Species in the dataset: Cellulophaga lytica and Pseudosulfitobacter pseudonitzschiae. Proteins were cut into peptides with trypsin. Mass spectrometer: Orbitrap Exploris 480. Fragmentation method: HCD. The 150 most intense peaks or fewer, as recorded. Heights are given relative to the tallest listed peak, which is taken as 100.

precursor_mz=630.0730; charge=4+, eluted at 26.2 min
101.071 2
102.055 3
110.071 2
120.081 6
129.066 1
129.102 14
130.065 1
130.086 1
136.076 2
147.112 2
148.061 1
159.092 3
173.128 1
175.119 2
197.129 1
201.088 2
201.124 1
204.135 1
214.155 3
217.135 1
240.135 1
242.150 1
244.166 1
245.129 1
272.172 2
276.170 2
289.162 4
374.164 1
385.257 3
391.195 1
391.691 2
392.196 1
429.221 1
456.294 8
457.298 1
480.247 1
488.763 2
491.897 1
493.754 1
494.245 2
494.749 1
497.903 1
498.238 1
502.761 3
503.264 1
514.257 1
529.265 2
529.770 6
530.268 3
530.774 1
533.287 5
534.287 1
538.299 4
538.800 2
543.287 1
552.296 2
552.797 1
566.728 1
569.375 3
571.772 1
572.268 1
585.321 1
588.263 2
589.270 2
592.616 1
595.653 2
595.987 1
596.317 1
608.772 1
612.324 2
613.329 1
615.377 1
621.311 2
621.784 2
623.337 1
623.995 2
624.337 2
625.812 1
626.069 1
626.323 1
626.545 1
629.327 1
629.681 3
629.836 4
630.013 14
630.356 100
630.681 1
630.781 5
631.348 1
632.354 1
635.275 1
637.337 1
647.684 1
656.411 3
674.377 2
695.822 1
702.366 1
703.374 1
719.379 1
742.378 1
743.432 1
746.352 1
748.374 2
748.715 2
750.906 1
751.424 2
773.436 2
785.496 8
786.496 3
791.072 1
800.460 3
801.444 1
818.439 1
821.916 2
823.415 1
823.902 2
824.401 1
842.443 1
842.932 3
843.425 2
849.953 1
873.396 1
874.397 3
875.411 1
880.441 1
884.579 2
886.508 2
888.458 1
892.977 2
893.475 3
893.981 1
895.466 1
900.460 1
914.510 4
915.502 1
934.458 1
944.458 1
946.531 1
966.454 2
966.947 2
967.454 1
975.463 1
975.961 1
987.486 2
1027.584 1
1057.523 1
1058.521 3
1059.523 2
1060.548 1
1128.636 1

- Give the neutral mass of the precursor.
  From (m/z − 1.00728) × 4 we get 2516.263 Da.

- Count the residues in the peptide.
  The peptide is 23 residues long.

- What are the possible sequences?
  FKDENGKSQFAHTLNGSSLALPR 90%

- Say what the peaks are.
  Q immonium 101.071, E immonium 102.055, H immonium 110.071, F immonium 120.081, y_1 175.119, y_2 272.172, b_2 276.170, y_3 385.257, b_3 391.195, y_4 456.294, y_4 iso1 457.298, y_5 569.375, b_17³⁺ 621.311, precursor-NH3⁴⁺ 625.812, y_6 656.411, y_7 743.432, y_8 800.460, y_16²⁺ 849.953, y_9 914.510, b_18-NH3²⁺ 966.454, y_10 1027.584, b_20-NH3²⁺ 1058.521, y_11 1128.636